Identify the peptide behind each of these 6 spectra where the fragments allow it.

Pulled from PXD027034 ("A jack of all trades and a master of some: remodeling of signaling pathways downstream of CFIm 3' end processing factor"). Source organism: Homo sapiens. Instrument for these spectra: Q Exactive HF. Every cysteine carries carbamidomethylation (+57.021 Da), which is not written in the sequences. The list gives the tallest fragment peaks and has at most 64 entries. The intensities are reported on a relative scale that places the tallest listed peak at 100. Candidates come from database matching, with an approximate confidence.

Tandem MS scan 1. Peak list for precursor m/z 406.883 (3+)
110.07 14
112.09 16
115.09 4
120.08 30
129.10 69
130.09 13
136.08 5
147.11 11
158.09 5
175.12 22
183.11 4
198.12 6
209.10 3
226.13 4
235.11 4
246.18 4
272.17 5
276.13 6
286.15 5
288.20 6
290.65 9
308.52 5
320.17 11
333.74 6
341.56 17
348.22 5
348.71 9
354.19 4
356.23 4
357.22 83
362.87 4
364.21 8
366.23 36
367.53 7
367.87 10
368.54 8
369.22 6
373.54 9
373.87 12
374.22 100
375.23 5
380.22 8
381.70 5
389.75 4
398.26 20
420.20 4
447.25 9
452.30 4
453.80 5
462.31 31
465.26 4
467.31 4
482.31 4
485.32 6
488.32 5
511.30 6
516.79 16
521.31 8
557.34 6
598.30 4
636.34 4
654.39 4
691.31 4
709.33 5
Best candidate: no confident match
Neutral mass: 1217.627 Da

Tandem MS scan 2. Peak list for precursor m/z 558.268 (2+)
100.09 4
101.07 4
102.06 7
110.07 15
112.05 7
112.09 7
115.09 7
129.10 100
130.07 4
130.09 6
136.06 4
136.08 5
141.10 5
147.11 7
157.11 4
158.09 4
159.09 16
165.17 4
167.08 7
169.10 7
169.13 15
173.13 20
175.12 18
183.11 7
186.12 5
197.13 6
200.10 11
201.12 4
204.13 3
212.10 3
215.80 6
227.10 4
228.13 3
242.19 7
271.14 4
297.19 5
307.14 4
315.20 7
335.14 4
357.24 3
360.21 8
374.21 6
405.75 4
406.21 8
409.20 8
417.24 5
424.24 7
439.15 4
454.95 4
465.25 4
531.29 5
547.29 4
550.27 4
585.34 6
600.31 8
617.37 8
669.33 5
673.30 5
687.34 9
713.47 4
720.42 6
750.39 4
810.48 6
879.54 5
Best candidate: unknown
Neutral mass: 1114.521 Da

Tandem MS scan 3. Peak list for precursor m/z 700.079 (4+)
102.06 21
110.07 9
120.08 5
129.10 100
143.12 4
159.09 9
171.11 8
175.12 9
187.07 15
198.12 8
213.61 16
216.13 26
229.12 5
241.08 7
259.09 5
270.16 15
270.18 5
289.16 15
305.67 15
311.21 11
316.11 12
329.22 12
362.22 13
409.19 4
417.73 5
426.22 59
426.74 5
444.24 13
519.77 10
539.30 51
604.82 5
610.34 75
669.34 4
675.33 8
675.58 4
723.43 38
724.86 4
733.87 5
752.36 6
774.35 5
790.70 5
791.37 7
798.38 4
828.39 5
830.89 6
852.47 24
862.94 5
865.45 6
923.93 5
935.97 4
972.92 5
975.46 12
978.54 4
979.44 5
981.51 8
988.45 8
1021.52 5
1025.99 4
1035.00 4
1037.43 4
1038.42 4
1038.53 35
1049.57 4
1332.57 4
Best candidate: no confident match
Neutral mass: 2796.287 Da

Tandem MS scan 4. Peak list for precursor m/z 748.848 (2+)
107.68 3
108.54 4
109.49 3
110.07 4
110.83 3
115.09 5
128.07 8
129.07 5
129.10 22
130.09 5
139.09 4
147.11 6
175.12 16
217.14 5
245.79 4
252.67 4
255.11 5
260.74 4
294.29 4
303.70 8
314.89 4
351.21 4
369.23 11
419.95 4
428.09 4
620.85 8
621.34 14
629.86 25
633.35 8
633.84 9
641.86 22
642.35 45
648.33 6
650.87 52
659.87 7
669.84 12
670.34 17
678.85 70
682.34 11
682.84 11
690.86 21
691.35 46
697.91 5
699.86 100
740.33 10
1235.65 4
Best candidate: no confident match
Neutral mass: 1495.681 Da

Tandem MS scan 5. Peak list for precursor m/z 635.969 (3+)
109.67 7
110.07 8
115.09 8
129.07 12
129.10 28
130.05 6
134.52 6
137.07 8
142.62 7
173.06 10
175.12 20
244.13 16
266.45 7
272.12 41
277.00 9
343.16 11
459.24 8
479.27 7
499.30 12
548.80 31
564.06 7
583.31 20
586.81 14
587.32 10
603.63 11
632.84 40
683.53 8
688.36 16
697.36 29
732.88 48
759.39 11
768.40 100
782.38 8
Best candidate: none found
Neutral mass: 1904.885 Da

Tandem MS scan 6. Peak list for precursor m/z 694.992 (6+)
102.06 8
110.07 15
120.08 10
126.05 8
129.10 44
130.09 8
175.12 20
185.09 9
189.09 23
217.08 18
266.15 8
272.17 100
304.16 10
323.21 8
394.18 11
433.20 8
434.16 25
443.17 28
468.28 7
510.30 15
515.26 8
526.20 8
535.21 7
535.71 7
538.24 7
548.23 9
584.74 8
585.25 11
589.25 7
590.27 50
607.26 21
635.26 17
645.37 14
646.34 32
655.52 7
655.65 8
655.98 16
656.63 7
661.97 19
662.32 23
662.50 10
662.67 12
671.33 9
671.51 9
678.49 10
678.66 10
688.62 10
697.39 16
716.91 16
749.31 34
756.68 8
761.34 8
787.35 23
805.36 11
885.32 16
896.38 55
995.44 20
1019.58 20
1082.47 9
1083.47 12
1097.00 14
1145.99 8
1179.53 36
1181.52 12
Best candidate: unknown
Neutral mass: 4163.908 Da